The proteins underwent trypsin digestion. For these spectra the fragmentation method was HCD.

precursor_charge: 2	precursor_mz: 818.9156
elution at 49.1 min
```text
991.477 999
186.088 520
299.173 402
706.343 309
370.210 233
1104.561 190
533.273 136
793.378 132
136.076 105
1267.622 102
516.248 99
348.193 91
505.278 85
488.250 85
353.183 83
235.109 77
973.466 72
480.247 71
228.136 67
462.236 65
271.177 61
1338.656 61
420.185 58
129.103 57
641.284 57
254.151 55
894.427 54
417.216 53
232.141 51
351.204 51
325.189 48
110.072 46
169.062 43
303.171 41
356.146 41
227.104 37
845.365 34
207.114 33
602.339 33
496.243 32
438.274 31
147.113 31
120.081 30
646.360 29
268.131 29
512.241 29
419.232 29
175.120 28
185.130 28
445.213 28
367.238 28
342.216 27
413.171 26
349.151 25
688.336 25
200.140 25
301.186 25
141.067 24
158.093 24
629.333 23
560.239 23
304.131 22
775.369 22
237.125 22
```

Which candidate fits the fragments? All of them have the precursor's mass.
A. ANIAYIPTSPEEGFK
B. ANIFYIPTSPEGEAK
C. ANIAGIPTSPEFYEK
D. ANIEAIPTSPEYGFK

Best fit: A

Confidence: 99%
Annotation:
y1+ 147.113
y3+ 351.204
y4+ 480.247
y6+ 706.343
y7+ 793.378
y8+ 894.427
y9+ 991.477
y9++ 496.243
y10+ 1104.561
y11+ 1267.622
y12+ 1338.656
b2+ 186.088
b3+ 299.173
b4+ 370.210
b5+ 533.273
b6+ 646.360
y1-H2O+ 129.103
y4-H2O+ 462.236
y6-H2O+ 688.336
y7-H2O+ 775.369
y9-H2O+ 973.466
b2-NH3+ 169.062
b4-NH3+ 353.183
b5-NH3+ 516.248
b6-NH3+ 629.333
a2+ 158.093
a3+ 271.177
a4+ 342.216
a5+ 505.278
internal IA 185.130
internal NI-CO 200.140
internal AY-CO 207.114
internal PE 227.104
internal NI 228.136
internal AY 235.109
internal IAY 348.193
internal PEE 356.146
internal PEEG 413.171
internal PTSPE 512.241
internal PEEGF 560.239
internal PTSPEE 641.284
immonium F 120.081
immonium Y 136.076